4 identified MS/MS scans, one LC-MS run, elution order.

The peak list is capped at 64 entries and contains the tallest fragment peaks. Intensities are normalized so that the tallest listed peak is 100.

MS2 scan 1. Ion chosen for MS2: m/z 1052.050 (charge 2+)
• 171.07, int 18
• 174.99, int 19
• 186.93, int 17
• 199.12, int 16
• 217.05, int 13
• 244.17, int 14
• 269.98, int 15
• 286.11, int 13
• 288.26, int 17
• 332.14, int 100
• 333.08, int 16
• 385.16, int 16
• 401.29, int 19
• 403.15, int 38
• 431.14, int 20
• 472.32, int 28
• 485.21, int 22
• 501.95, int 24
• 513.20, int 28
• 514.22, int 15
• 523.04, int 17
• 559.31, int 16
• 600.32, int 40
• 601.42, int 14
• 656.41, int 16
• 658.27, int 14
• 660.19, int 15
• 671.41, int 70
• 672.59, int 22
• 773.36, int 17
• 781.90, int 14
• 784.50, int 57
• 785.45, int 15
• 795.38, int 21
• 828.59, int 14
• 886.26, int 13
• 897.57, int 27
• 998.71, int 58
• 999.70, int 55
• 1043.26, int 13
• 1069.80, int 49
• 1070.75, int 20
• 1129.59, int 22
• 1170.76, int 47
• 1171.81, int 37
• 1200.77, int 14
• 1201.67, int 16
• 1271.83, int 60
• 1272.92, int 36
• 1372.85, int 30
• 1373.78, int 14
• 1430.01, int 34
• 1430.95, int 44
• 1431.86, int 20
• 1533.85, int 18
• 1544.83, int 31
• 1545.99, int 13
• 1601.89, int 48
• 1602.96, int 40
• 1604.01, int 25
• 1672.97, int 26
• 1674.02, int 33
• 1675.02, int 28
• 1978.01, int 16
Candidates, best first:
1. TN[+0.9840]DVAGDGTTTATLLAQAIIR [almost certain]
Elemental formula: C88H151N25O34
Explained intensity: 64%
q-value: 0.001
Peak annotations: 199.12 is b2-H2O | 217.05 is b2 | 288.26 is y2 | 332.14 is b3 | 401.29 is y3 | 403.15 is a4 | 431.14 is b4 | 472.32 is y4 | 485.21 is b5-NH3 | 559.31 is b6 | 600.32 is y5 | 601.42 is y5 iso1 | 656.41 is b7-H2O | 671.41 is y6 | 672.59 is y6 iso1 | 784.50 is y7 | 785.45 is y7 iso1 | 897.57 is y8 | 998.71 is y9 | 1043.26 is precursor-H2O^2 | 1069.80 is y10 | 1070.75 is y10 iso1 | 1170.76 is y11 | 1171.81 is y11 iso1 | 1271.83 is y12 | 1272.92 is y12 iso1 | 1372.85 is y13 | 1373.78 is y13 iso1 | 1430.01 is y14 | 1544.83 is y15 | 1545.99 is y15 iso1 | 1601.89 is y16 | 1602.96 is y16 iso1 | 1672.97 is y17

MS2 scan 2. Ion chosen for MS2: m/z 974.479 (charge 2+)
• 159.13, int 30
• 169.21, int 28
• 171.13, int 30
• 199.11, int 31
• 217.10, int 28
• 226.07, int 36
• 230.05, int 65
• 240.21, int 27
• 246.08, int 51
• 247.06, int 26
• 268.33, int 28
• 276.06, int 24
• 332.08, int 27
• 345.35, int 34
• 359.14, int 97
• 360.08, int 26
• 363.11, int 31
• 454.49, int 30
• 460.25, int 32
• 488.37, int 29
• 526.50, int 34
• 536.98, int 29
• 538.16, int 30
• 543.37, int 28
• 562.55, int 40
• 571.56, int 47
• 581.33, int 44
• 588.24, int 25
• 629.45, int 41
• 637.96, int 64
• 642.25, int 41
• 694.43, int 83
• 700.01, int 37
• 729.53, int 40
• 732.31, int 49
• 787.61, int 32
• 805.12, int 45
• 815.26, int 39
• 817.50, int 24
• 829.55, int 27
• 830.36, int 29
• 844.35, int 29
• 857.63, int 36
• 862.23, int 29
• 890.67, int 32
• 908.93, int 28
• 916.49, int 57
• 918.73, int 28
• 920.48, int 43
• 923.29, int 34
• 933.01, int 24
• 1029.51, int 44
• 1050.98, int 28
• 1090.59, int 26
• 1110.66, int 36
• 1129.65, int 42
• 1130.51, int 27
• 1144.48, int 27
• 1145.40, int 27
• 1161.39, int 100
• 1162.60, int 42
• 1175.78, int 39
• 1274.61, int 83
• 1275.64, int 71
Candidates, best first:
1. NMITGAAQMDGAILVVSAAD [almost certain]
Elemental formula: C81H138N22O29S2
Explained intensity: 28%
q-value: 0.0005
Peak annotations: 246.08 is b2 | 276.06 is y3 | 359.14 is b3 | 360.08 is b3 iso1 | 363.11 is y4 | 460.25 is b4 | 543.37 is y6-H2O | 588.24 is b6 | 642.25 is b7-NH3 | 787.61 is y8 | 1090.59 is b11 | 1144.48 is b12-NH3 | 1161.39 is y12 or b12 | 1274.61 is b13 | 1275.64 is b13 iso1

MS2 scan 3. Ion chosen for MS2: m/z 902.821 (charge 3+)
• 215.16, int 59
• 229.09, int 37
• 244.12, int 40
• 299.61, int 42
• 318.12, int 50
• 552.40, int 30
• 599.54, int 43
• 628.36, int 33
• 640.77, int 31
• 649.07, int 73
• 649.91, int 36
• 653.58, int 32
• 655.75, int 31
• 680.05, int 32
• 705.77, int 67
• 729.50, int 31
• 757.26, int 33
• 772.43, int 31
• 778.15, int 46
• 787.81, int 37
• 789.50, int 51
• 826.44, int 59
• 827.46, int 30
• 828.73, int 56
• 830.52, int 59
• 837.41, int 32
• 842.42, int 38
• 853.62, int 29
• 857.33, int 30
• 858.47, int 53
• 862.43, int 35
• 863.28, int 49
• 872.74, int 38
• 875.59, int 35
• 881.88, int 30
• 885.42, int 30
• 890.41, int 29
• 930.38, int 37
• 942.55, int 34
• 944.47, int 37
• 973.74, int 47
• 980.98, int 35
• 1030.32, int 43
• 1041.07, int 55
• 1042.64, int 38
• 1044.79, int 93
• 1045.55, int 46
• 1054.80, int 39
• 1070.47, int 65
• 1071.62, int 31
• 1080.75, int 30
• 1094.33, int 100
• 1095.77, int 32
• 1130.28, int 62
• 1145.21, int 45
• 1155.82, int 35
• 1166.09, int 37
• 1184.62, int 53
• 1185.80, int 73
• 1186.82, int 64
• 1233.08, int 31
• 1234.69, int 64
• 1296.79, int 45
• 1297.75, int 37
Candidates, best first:
1. VGLAQALM[+15.9949]GNPEVLILDEPTVGLDPK with an M+1 precursor [highly likely]
Elemental formula: C120H201N29O39S
Explained intensity: 20%
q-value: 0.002
Peak annotations: 244.12 is y2 | 628.36 is y6 | 649.07 is b13^2 or y12^2 | 653.58 is b7 | 705.77 is y13^2 or b14^2 | 729.50 is y7 | 826.44 is y8 | 827.46 is y8 iso1 | 857.33 is b9 | 1070.47 is y10 | 1071.62 is y10 iso1 | 1296.79 is y12 | 1297.75 is y12 iso1

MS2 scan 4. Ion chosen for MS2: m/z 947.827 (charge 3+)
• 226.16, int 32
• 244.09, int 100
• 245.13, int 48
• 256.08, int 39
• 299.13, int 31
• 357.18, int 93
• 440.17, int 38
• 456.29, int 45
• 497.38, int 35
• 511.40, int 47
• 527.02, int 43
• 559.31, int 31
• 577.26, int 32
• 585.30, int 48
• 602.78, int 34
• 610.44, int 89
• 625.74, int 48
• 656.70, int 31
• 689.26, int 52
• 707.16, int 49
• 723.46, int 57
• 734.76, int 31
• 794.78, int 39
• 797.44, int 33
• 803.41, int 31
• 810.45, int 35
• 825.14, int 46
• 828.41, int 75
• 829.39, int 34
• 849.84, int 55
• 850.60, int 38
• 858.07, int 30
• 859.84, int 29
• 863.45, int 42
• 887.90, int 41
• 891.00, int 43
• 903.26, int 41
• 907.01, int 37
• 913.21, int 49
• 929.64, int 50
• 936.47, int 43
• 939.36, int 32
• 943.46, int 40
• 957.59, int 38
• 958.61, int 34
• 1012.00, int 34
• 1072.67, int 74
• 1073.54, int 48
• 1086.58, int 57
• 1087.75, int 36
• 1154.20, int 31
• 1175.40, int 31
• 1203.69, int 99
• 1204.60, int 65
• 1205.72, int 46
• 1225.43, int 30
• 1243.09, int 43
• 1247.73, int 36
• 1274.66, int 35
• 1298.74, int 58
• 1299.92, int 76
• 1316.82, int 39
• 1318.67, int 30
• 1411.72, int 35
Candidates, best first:
1. LAAIAAVISM[+15.9949]EPDILIMDEPTASLDPK with an M+1 precursor [almost certain]
Elemental formula: C125H210N28O42S2
Explained intensity: 36%
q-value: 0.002
Peak annotations: 226.16 is y2-H2O | 244.09 is y2 | 256.08 is b3 | 511.40 is b6 | 559.31 is y5 | 610.44 is b7 | 723.46 is b8 | 828.41 is y8 | 829.39 is y8 iso1 | 957.59 is y9 or b10 | 1072.67 is y10 | 1073.54 is y10 iso1 | 1086.58 is b11 | 1087.75 is b11 iso1 | 1203.69 is y11 | 1204.60 is y11 iso1 | 1298.74 is b13 | 1316.82 is y12 | 1411.72 is b14

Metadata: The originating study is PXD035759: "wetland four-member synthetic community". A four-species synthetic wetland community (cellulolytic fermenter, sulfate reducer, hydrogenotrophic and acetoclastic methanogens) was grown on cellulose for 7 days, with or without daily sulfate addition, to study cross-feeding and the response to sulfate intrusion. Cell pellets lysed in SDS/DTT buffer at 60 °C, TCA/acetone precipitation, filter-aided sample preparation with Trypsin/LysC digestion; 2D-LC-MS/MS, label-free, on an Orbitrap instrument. The sample: organism: Ruminiclostridium cellulolyticum + Desulfovibrio vulgaris + Methanospirillum hungatei + Methanosaeta concilii; strain: H10 + Hildenborough + JF-1 + GP6; material: cells (quad-culture cell pellet); medium: modified VM medium with 10 g/L cellulose. For digestion, trypsin was used. Spectra were acquired by HCD fragmentation; the instrument was LTQ Orbitrap Elite. The fragment scans are low resolution (about ±0.5 m/z).